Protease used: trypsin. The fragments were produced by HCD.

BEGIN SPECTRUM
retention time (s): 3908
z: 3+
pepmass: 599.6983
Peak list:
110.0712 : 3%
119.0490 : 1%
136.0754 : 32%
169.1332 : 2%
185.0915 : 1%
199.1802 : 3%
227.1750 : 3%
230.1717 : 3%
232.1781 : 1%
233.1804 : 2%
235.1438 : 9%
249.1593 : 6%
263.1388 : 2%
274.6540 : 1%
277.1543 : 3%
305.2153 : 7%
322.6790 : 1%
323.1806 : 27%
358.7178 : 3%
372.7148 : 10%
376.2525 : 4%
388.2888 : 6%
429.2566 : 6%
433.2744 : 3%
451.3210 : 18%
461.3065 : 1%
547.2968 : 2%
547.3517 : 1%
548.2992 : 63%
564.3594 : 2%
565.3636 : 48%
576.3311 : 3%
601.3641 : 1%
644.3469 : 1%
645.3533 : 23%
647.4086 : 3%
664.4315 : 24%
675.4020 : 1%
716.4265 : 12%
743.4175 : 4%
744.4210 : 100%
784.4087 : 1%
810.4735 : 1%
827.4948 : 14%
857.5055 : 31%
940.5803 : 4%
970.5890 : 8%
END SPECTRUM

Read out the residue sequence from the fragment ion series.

The 3+ precursor at m/z 599.6983 corresponds to a neutral mass of 1796.073 Da.

y series, reading in from the C-terminus, initial value water plus a proton (19.018):
y1 451.3210: +432.3032 = K(+304.21)
y2 565.3636: +114.0426 = N
y3 664.4315: +99.0679 = V
y4 827.4948: +163.0633 = Y
y5 940.5803: +113.0855 = L/I
What remains between the final y ion and the whole peptide (MH+)? 856.50 = a gap of unknown composition

b series, N-terminal residue first, counted from a proton (1.007):
b1 376.2525: +375.2452 = A with the terminal +304.21
b2 433.2744: +57.0219 = G
b3 548.2992: +115.0248 = D
b4 645.3533: +97.0541 = P
b5 744.4210: +99.0677 = V
b6 857.5055: +113.0845 = L/I
b7 970.5890: +113.0835 = L/I

Assigned peptide (tmtpro)-AGDPVILYVNK(tmtpro), theoretical mass 1796.069 Da. These steps cannot tell L from I.

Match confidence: 0.99
Ion assignments:
| m/z | ion |
|---|---|
| 451.3210 | y1 |
| 565.3636 | y2 |
| 664.4315 | y3 |
| 827.4948 | y4 |
| 940.5803 | y5 |
| 376.2525 | b1 |
| 433.2744 | b2 |
| 548.2992 | b3 |
| 645.3533 | b4 |
| 744.4210 | b5 |
| 857.5055 | b6 |
| 970.5890 | b7 |
| 547.3517 | y2-H2O |
| 647.4086 | y3-NH3 |
| 810.4735 | y4-NH3 |
| 716.4265 | a5 |
| 199.1802 | int IL-CO |
| 227.1750 | int IL |
| 235.1438 | int YV-CO |
| 249.1593 | int LY-CO |
| 263.1388 | int YV |
| 277.1543 | int LY |
| 136.0754 | imm. Y |
| 305.2153 | intact tag |